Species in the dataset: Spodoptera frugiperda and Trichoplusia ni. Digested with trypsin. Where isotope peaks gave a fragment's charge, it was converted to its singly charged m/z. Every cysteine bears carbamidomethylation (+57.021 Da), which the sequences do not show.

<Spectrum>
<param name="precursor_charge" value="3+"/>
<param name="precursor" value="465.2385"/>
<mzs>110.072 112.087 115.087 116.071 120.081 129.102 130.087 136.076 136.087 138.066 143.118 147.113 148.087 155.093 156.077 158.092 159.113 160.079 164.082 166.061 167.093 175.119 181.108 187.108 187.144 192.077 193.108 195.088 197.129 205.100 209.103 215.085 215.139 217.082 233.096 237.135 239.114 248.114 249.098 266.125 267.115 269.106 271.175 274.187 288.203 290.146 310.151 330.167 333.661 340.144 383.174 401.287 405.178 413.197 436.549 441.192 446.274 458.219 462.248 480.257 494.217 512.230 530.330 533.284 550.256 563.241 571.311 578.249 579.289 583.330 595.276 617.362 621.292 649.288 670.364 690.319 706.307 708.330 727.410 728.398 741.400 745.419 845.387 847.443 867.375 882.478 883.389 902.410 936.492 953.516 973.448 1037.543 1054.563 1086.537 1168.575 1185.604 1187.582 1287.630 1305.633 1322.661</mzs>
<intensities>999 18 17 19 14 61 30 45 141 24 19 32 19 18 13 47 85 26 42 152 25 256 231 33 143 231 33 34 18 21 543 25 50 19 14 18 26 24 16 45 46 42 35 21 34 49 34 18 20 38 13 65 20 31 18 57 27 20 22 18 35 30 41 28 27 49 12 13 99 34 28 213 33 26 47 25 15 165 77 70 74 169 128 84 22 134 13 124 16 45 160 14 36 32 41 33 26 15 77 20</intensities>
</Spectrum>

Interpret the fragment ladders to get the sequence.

Precursor record: m/z 465.2385 | charge 3+ | neutral mass 1392.694 Da.

In the y series, reading runs from the C-terminus and begins at water plus a proton (19.018):
y1 175.119: +156.101 = R
y2 288.203: +113.084 = L/I
y3 401.287: +113.084 = L/I
y4 530.330: +129.043 = E
y5 617.362: +87.032 = S
y6 745.419: +128.057 = Q
y7 882.478: +137.059 = H
y8 953.516: +71.038 = A
y9 1054.563: +101.047 = T
y10 1185.604: +131.041 = M
y11 1322.661: +137.057 = H
Final y -> MH+: 71.04 = A

The b series goes from the N-terminus, and its starting value is a proton (1.007):
b2 209.103: +208.096 = maybe A + H; order not shown
b3 340.144: +131.041 = M
b4 441.192: +101.048 = T
b5 512.230: +71.038 = A
b6 649.288: +137.058 = H

Peptide: AHMTAHQSELLR | calculated mass: 1392.693 Da. These steps cannot tell L from I.

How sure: very strong
Matched peaks: {"175.119": "y1 +R", "288.203": "y2 +L", "401.287": "y3 +L", "530.330": "y4 +E", "617.362": "y5 +S", "745.419": "y6 +Q", "882.478": "y7 +H", "953.516": "y8 +A", "1054.563": "y9 +T", "1185.604": "y10 +M", "1322.661": "y11 +H", "209.103": "b2 +AH", "340.144": "b3 +M", "441.192": "b4 +T", "512.230": "b5 +A", "649.288": "b6 +H", "158.092": "y1-NH3", "271.175": "y2-NH3", "727.410": "y6-H2O", "728.398": "y6-NH3", "936.492": "y8-NH3", "1037.543": "y9-NH3", "1168.575": "y10-NH3", "1305.633": "y11-NH3", "494.217": "b5-H2O", "181.108": "a2", "413.197": "a4", "621.292": "a6", "205.100": "MT-CO internal", "215.085": "MT-H2O internal", "217.082": "SE internal", "233.096": "MT internal", "266.125": "HQ internal", "269.106": "HM internal", "310.151": "TAH internal", "330.167": "SEL internal", "110.072": "immonium H", "112.087": "immonium R-NH3"}